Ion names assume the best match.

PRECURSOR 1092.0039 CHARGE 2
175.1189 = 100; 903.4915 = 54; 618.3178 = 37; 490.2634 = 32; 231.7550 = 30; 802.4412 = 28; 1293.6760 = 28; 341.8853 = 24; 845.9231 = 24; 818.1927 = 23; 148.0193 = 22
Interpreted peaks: y1+ = 175.1189, y4+ = 490.2634, y5+ = 618.3178, y7+ = 802.4412, y8+ = 903.4915, y11+ = 1293.6760
Top candidate: EGQNANM[+15.9949]ENLYTALQSIDR, probability 90%
Molecular formula: C89H143N27O35S
Calculated mass: 2181.9961 Da
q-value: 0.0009
Source protein: Ankyrin-1 (ANK1, P16157)
Species: Homo sapiens
Observed mass: 2181.993 Da

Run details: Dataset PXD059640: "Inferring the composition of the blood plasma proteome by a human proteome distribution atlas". Organism: Homo sapiens. Proteolytic enzyme: trypsin. For these measurements the instrument was Q Exactive and fragmentation was done by HCD.